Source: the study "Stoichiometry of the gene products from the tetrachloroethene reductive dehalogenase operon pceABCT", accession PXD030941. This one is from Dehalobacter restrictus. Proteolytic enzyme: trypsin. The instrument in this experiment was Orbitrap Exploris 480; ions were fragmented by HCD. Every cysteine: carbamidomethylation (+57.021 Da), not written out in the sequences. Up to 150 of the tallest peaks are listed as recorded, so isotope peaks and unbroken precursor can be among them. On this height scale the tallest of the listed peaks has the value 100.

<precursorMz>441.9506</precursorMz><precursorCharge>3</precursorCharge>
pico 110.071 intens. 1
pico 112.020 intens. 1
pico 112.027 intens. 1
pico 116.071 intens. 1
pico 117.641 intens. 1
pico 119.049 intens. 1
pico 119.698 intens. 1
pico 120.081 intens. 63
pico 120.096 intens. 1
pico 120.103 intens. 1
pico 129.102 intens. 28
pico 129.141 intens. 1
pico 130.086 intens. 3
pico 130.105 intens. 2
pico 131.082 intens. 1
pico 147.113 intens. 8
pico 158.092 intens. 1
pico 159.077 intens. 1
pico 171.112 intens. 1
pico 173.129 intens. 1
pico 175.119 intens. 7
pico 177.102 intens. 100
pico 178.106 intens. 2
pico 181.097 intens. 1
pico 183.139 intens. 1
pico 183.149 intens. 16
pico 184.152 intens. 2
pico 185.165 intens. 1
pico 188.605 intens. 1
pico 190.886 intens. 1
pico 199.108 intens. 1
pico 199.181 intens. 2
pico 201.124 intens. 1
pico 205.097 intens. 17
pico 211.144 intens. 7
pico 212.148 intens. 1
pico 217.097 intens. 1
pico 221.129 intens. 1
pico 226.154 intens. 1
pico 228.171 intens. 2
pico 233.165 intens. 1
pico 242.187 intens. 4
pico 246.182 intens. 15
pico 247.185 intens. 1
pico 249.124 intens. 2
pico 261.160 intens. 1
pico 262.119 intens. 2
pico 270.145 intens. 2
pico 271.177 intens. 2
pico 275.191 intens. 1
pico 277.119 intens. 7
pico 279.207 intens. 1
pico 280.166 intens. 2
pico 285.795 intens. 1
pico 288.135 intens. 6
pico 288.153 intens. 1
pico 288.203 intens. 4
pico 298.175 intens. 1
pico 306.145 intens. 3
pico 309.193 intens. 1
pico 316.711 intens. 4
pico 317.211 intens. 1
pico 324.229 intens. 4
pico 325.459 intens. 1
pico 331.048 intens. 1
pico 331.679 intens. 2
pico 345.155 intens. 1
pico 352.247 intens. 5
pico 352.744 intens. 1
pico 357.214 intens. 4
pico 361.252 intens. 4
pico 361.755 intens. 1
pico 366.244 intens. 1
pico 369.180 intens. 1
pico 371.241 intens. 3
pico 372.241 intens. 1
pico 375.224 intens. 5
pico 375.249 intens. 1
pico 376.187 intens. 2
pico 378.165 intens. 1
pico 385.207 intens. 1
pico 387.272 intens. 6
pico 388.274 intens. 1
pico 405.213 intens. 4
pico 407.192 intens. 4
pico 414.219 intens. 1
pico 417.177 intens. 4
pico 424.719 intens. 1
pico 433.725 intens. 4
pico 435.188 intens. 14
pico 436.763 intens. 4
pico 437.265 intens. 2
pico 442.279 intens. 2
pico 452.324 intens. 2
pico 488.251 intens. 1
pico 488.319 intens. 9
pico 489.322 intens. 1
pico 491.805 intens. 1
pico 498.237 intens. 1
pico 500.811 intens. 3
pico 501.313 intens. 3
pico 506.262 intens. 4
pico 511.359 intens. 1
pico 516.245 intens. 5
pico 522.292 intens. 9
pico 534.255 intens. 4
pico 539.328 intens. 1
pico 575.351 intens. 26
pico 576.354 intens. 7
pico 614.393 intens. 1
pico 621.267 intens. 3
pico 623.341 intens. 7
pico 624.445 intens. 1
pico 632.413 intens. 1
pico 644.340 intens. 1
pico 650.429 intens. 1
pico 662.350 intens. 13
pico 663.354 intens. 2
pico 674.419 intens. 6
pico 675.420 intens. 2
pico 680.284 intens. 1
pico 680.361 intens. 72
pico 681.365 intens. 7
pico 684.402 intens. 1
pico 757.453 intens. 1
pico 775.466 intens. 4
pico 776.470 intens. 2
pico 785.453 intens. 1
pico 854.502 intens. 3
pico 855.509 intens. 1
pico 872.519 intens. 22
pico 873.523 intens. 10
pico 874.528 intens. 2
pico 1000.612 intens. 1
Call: PLLKPTVSTVIR, 99%
Formula: C61H110N16O16 | Error: +1.1 ppm | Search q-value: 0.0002 | Source protein: Pyrimidine-nucleoside phosphorylase (GQ588_07025, A0A857DI64) | Residues: 422-433 | Protein's organism: Dehalobacter restrictus | Measured neutral mass: 1322.830 Da
Fragment annotation: 175.119 (y1); 288.203 (y2); 387.272 (y3); 488.319 (y4); 575.351 (y5); 674.419 (y6); 775.466 (y7); 872.519 (y8); 436.763 (y8^2+); 1000.612 (y9); 500.811 (y9^2+); 211.144 (b2); 324.229 (b3); 452.324 (b4); 275.191 (b5^2+); 650.429 (b6); 375.249 (b7^2+); 158.092 (y1-NH3); 271.177 (y2-NH3); 757.453 (y7-H2O); 854.502 (y8-H2O); 491.805 (y9-H2O^2+); 632.413 (b6-H2O); 316.711 (b6-H2O^2+); 366.244 (b7-H2O^2+); 183.149 (a2); 270.145 (internal TVS-H2O); 280.166 (internal PTV-H2O); 288.153 (internal TVS); 298.175 (internal PTV); 385.207 (internal PTVS); 184.152 (a2 isotope); 212.148 (b2 isotope); 317.211 (b6-H2O^2+ isotope); 388.274 (y3 isotope); 437.265 (y8^2+ isotope); 489.322 (y4 isotope); 501.313 (y9^2+ isotope); 576.354 (y5 isotope); 675.420 (y6 isotope); 776.470 (y7 isotope); 855.509 (y8-H2O isotope); 873.523 (y8 isotope); 874.528 (y8 2nd isotope)